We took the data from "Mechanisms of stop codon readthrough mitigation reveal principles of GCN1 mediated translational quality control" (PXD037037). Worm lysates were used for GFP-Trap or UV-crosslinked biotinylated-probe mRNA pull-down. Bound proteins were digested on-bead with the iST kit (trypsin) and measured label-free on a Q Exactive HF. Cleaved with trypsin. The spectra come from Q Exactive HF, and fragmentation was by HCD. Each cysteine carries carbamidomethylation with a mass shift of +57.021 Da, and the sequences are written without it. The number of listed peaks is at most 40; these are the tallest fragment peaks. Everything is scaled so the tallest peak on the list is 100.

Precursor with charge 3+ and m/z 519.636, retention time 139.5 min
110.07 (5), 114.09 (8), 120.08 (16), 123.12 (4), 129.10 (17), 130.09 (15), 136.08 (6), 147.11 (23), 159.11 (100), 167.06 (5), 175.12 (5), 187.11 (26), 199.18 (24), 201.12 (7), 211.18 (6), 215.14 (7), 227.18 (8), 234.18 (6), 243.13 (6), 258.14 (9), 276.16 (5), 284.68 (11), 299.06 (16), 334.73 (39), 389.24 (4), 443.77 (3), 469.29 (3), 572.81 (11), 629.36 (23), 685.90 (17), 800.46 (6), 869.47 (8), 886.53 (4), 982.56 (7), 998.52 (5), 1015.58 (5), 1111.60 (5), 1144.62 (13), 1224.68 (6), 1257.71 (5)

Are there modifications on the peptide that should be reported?
Modifications to report: none.

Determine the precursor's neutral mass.
1555.886 Da, i.e. (m/z − 1.00728) × 3.

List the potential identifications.
SVILEEIRVELEK
P(correct): 0.99

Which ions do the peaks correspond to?
y1 at 147.11 | y2 at 276.16 | y3 at 389.24 | y7 at 886.53 | y7^2 at 443.77 | y8 at 1015.58 | y9 at 1144.62 | y9^2 at 572.81 | y10 at 1257.71 | y10^2 at 629.36 | y11^2 at 685.90 | b2 at 187.11 | y1-H2O at 129.10 | y1-NH3 at 130.09 | y2-H2O at 258.14 | a2 at 159.11 | IL-CO internal at 199.18 | LE-CO internal at 215.14 | IL internal at 227.18 | LE internal at 243.13

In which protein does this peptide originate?
Small ribosomal subunit protein mS26 (mrps-26, Q95QS3, Caenorhabditis elegans), residues 147 to 159.

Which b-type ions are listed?
b2.

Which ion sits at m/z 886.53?
m/z 886.53 is labelled y7, which refers to the last 7 residues (IRVELEK), charge 1+.